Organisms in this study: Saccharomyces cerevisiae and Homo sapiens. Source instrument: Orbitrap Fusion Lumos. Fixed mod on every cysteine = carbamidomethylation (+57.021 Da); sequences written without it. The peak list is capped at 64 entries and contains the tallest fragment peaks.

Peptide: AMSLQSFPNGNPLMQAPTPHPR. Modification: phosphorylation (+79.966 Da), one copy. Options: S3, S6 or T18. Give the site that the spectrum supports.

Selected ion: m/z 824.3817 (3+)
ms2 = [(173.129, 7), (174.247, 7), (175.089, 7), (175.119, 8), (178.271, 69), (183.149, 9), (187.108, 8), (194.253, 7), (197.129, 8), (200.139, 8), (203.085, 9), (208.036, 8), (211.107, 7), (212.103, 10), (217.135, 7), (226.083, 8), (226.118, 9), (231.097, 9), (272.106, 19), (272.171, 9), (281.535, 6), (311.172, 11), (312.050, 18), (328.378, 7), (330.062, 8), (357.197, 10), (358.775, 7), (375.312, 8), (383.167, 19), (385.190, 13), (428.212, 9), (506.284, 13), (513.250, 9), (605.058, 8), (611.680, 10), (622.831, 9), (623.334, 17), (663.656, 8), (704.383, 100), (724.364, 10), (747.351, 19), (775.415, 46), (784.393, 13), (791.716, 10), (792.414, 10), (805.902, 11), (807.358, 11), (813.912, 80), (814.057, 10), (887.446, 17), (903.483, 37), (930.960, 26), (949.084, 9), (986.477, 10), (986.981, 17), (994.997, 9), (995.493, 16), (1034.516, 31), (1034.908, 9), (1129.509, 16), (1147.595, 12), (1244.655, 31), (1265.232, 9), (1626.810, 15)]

S3, not S6, is consistent with y17^2 at 930.960 and y18^2 at 994.997. A fit to y6 at 704.383, y7 at 775.415 and y15^2 at 813.912 is obtained with S3 and not with T18. S3 is the site: AMS(ph)LQSFPNGNPLMQAPTPHPR.

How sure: high
Fragment annotation:
175.09  a2
175.12  y1
203.09  b2
212.10  int(PN)
272.11  b3-H3PO4
272.17  y2
383.17  int(PNGN)
385.19  b4-H3PO4
506.28  y4
513.25  b5-H3PO4
622.83  y11^2
704.38  y6
747.35  b7-H3PO4
775.42  y7
791.72  p-H3PO4^3
813.91  y15^2
887.45  y16^2
903.48  y8
930.96  y17^2
986.48  y18-NH3^2
986.98  y18-NH3^2+i
995.00  y18^2
995.49  y18^2+i
1034.52  y9
1129.51  b11-H3PO4
1147.60  y10
1244.66  y11
1626.81  y15